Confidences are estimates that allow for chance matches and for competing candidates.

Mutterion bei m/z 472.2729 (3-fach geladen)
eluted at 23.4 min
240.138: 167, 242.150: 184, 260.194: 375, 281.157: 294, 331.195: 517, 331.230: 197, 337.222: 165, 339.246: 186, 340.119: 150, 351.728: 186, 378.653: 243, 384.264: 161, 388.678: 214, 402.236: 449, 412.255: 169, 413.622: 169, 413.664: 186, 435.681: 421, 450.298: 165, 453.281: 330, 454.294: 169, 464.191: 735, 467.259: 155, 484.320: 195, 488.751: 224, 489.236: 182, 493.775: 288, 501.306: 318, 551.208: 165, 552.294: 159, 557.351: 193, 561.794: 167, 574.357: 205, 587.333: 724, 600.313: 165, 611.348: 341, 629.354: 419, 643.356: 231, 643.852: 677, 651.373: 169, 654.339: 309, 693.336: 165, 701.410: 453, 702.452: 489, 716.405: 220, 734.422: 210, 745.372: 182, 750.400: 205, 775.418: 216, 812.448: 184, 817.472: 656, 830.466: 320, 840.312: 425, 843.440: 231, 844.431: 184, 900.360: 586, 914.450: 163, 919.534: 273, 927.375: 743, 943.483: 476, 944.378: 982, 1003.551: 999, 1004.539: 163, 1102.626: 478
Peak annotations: 242.150 b2; 260.194 y2; 351.728 y6(2+); 412.255 b4; 493.775 y8-NH3(2+); 574.357 y5; 587.333 y10(2+); 651.373 y11(2+); 702.452 y6; 817.472 y7; 1003.551 y8; 1102.626 y9
Top candidate: LQAVWDKKADLK
Est. probability: 0.99
Elemental formula: C65H107N17O18
Calculated monoisotopic mass: 1413.7980 Da
Precursor mass error: -0.8 ppm
Backbone bonds with an ion: 8 of 11
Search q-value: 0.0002
Source protein: Succinate dehydrogenase flavoprotein subunit (CCNA_03642, A0A0H3CCQ9)
Measured neutral mass: 1413.797 Da
Order taken from the database: K8-D10, L11-K12

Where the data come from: The sample was taken from Caulobacter vibrioides NA1000. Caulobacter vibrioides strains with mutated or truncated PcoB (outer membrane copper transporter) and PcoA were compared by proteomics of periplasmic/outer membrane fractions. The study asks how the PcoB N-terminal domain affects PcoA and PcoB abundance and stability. Sample conditions: strain: NA1000; medium: PYE. Proteins were proteolysed with trypsin. Instrument = timsTOF Pro.